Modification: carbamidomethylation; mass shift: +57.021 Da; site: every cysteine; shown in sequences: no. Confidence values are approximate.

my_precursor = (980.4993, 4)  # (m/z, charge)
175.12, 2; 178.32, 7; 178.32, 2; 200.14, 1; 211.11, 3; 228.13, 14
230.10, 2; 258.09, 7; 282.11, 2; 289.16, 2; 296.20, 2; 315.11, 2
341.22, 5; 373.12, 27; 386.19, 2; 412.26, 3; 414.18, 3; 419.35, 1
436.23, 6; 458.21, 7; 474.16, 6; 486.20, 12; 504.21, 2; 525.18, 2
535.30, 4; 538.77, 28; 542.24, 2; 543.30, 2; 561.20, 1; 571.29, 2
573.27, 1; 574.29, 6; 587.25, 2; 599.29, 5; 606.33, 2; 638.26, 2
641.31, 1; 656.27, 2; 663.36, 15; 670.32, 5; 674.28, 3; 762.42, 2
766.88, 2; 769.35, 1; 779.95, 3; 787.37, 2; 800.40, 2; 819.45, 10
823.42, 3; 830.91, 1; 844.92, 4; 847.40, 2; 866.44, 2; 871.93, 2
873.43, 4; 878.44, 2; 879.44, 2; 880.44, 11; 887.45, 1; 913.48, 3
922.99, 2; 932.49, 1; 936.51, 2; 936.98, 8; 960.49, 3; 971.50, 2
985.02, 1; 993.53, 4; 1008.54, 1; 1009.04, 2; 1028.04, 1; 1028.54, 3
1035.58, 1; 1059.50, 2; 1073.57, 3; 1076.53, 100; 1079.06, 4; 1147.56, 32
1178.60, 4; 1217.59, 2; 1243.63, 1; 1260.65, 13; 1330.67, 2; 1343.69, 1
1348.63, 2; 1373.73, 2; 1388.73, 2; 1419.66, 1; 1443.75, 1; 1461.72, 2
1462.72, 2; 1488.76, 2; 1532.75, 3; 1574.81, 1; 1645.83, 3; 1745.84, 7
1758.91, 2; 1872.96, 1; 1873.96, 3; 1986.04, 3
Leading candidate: VQLAMEQLGAHPIANDALLSTPCDILAPCGVGAVFNR, probability 99%
Mods: only the fixed ones
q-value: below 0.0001
Neutral mass: 3917.968 Da
Order taken from the database: V1-Q2, E6-Q7, G9-H11, P12-I13, A14-D16, S20-T21, P22-C23, P28-C29
Peaks accounted for:
- y1, 175.12
- a2, 200.14
- b2-NH3, 211.11
- b2, 228.13
- PC-CO internal, 230.10
- PC internal, 258.09
- y2, 289.16
- PCG internal, 315.11
- b3, 341.22
- PCD internal, 373.12
- b4, 412.26
- PCGV internal, 414.18
- y3, 436.23
- TPCD internal, 474.16
- PCDI internal, 486.20
- y4, 535.30
- y10++, 538.77
- PCGVGA internal, 542.24
- b5, 543.30
- y11++, 574.29
- PCDIL internal, 599.29
- y5, 606.33
- y6, 663.36
- PCDILA internal, 670.32
- y7, 762.42
- b7, 800.40
- y8, 819.45
- b16++, 844.92
- b17-NH3++, 871.93
- y16++, 873.43
- b17++, 880.44
- b8, 913.48
- b18++, 936.98
- b19-NH3++, 985.02
- b19++, 993.53
- b20-H2O++, 1028.04
- b20-H2O++ 13C, 1028.54
- y10-NH3, 1059.50
- y10, 1076.53
- b21-NH3++, 1079.06
- y11, 1147.56
- b11, 1178.60
- y12-NH3, 1243.63
- y12, 1260.65
- y13, 1373.73
- b13, 1388.73
- y14, 1488.76
- y16, 1745.84
- b18, 1872.96
- b18 13C, 1873.96
- b19, 1986.04

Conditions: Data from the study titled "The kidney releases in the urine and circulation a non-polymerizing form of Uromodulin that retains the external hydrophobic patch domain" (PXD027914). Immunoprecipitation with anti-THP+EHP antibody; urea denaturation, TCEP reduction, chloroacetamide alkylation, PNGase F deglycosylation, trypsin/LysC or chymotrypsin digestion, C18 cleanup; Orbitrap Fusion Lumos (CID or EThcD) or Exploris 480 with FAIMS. The protease used was trypsin. MS/MS fragmentation: HCD.